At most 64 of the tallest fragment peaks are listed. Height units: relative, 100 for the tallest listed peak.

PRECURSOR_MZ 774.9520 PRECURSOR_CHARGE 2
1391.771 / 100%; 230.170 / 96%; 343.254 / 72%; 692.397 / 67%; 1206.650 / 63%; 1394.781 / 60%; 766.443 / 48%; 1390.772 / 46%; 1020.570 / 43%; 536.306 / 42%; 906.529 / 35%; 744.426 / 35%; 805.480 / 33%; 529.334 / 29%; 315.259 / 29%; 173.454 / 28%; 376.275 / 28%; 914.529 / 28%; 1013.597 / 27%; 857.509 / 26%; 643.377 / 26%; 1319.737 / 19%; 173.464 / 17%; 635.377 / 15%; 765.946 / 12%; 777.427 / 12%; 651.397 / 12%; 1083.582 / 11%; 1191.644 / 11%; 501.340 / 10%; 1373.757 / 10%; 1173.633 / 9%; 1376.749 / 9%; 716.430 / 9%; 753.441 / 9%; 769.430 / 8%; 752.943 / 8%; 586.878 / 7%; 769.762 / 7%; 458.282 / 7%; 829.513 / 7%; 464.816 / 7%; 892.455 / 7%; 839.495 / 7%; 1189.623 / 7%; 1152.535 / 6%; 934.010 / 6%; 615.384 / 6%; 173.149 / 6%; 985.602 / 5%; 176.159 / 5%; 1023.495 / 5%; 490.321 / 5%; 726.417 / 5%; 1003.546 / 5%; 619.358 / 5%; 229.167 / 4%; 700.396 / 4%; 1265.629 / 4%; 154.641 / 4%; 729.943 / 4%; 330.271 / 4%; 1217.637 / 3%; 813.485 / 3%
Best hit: [TMT6plex]-LWNTLGVC[Carbamidomethyl]K[TMT6plex]
Estimated confidence: near certain, 99%
Mods: a TMT 6/10/11-plex tag on the N-terminus, carbamidomethylation on C8 and a TMT 6/10/11-plex tag on K9
Chemical formula: C65[13C]8H119N15[15N]2O17S
Monoisotopic mass: 1547.8900 Da
Error: -0.3 ppm
Protein's organism: Homo sapiens
Neutral mass: 1547.889 Da
Residues whose order the peaks leave open: none
Annotation: intact tag = 230.170, a1+ = 315.259, b1+ = 343.254, y1+ = 376.275, a2+ = 501.340, b2+ = 529.334, y2+ = 536.306, a3+ = 615.384, y3+ = 635.377, b3+ = 643.377, y4+ = 692.397, a4+ = 716.430, b4-H2O+ = 726.417, b4+ = 744.426, precursor-H2O++ = 765.946, precursor-NH3++ = 766.443, y5+ = 805.480, a5+ = 829.513, b5-H2O+ = 839.495, b5+ = 857.509, y6+ = 906.529, b6+ = 914.529, a7+ = 985.602, y7-NH3+ = 1003.546, b7+ = 1013.597, y7+ = 1020.570, b8+ = 1173.633, y8-NH3+ = 1189.623, y8+ = 1206.650
Looks chimeric with: [TMT6plex]-IDK[TMT6plex]LMIEMDGTENK[TMT6plex] (3+, m/z 775.43): b2+ = 458.282, y2+ = 490.321, y3+ = 619.358, y5+ = 777.427, y6+ = 892.455, y7+ = 1023.495, y8+ = 1152.535, y9+ = 1265.629

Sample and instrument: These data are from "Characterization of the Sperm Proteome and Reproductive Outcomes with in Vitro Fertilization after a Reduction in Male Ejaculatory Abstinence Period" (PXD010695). The origin of the sample is Homo sapiens. The sample: material: sperm from semen; clinical group: normal. The proteins were cleaved with trypsin. Acquisition details: instrument Orbitrap Fusion, fragmentation HCD.